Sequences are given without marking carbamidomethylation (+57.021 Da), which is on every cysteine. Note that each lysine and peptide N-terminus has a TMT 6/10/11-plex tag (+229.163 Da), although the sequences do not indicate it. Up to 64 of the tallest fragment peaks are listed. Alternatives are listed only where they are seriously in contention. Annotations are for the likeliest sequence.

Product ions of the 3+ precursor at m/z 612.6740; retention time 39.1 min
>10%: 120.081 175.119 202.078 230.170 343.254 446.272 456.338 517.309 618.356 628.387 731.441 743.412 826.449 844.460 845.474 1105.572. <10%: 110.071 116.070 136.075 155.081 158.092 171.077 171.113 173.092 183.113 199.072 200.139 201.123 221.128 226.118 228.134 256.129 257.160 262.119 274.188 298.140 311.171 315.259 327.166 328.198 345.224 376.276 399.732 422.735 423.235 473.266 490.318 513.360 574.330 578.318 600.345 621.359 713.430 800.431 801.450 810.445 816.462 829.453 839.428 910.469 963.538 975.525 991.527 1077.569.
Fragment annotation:
- 175.119: y1
- 274.188: y2
- 345.224: y3
- 446.272: y4
- 517.309: y5
- 618.356: y6
- 731.441: y7
- 343.254: b1
- 456.338: b2
- 513.360: b3
- 628.387: b4
- 743.412: b5
- 844.460: b6
- 991.527: b7
- 1105.572: b8
- 158.092: y1-NH3
- 257.160: y2-NH3
- 328.198: y3-NH3
- 600.345: y6-H2O
- 713.430: y7-H2O
- 975.525: y9-NH3
- 826.449: b6-H2O
- 315.259: a1
- 816.462: a6
- 963.538: a7
- 155.081: internal TA-H2O
- 171.113: internal LG
- 173.092: internal TA
- 200.139: internal NL-CO
- 228.134: internal NL
- 262.119: internal FN
- 120.081: Imm-F
- 230.170: cleaved tag
Rank 1: ILGDDTFNLTATAVR (0.99)
Modifications: only the fixed ones; Calculated monoisotopic mass: 1834.9992 Da; Intensity explained: 76%; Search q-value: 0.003; Residues the ladder does not order: none

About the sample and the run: Taxonomy: Chryseobacterium sp. P567. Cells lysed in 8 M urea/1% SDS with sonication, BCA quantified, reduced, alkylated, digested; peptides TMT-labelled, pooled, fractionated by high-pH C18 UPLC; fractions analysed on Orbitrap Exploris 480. Digestion protease: trypsin. Tandem mass spectra were obtained on Orbitrap Exploris 480 by means of HCD fragmentation.